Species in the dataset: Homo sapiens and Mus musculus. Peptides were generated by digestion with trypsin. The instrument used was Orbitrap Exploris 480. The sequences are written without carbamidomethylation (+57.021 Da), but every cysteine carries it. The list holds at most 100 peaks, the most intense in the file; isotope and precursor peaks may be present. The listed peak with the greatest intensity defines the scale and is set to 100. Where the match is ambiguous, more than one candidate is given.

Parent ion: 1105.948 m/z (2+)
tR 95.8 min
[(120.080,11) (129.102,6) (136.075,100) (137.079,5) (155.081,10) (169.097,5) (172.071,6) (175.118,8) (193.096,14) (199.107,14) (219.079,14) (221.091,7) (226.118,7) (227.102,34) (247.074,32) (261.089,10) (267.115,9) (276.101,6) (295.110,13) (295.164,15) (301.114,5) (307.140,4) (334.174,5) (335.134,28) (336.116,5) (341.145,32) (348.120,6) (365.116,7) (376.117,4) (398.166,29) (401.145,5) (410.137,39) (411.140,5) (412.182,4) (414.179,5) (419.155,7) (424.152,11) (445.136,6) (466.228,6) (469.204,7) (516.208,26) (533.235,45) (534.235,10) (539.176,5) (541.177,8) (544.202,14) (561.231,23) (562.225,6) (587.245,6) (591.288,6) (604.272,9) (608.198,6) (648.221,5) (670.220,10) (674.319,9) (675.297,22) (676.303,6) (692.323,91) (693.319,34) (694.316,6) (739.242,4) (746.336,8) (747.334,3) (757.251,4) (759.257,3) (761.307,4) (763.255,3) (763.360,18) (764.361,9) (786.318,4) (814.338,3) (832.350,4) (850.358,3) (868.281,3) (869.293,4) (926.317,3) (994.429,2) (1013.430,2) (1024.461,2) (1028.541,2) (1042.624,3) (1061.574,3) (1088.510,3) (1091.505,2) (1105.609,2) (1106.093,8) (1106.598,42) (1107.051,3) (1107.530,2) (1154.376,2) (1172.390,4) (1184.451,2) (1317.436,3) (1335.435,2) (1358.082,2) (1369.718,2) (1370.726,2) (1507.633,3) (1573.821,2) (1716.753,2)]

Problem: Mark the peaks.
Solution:
mz,ion
136.08,Imm-Y
137.08,Imm-Y 13C
169.10,int AP
172.07,int NG
193.10,int GY-CO
199.11,int PE-CO
219.08,a2
221.09,int GY
227.10,int PE
247.07,b2
261.09,int ME
267.12,int MY-CO
295.11,int MY
295.16,y2
301.11,int ENG
334.17,y3-H2O
335.13,int NGY
336.12,int DGY
341.15,int PEN
348.12,int MES
398.17,int PENG
410.14,b3
411.14,b3 13C
412.18,int APEN
424.15,int YME
466.23,y4
541.18,b4
561.23,int PENGY
670.22,b5
674.32,y6-H2O
675.30,y6-NH3
676.30,y6-NH3 13C
692.32,y6
739.24,b6-H2O
746.34,y7-NH3
747.33,y7-NH3 13C
757.25,b6
763.36,y7
764.36,y7 13C
868.28,b7-H2O
1154.38,b11-H2O
1172.39,b11
1317.44,b12-H2O
1335.44,b12

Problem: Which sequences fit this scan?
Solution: DMYMESEGGDGYLAPENGYL
Match confidence: confident